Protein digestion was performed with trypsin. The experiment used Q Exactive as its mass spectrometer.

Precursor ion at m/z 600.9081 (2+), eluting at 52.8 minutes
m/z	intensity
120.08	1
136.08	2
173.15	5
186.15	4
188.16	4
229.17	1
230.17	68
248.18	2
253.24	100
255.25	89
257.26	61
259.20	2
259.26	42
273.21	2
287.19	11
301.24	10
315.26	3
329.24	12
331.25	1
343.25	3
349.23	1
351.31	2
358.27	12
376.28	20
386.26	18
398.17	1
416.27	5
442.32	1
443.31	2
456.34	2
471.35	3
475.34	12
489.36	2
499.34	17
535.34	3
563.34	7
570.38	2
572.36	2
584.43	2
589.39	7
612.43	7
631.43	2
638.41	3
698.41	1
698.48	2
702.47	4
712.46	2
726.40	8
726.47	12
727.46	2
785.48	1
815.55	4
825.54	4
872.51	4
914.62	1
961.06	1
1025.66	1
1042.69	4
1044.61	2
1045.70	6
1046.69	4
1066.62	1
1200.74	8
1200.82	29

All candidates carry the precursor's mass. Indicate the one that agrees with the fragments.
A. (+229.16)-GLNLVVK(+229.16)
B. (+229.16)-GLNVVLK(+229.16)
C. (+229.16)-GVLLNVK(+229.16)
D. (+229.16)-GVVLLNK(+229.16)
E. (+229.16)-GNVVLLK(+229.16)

The answer is C. b and y ions with a match: 6 for A, 6 for B, 12 for C, 6 for D and 6 for E.

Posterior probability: 99%
Fragment matches: 230.17 [cleaved tag]; 259.20 [a1+]; 287.19 [b1+]; 358.27 [a2+]; 376.28 [y1+]; 386.26 [b2+]; 471.35 [a3+]; 475.34 [y2+]; 499.34 [b3+]; 572.36 [y3-NH3+]; 584.43 [a4+]; 589.39 [y3+]; 612.43 [b4+]; 698.48 [a5+]; 702.47 [y4+]; 726.47 [b5+]; 815.55 [y5+]; 825.54 [b6+]; 914.62 [y6+]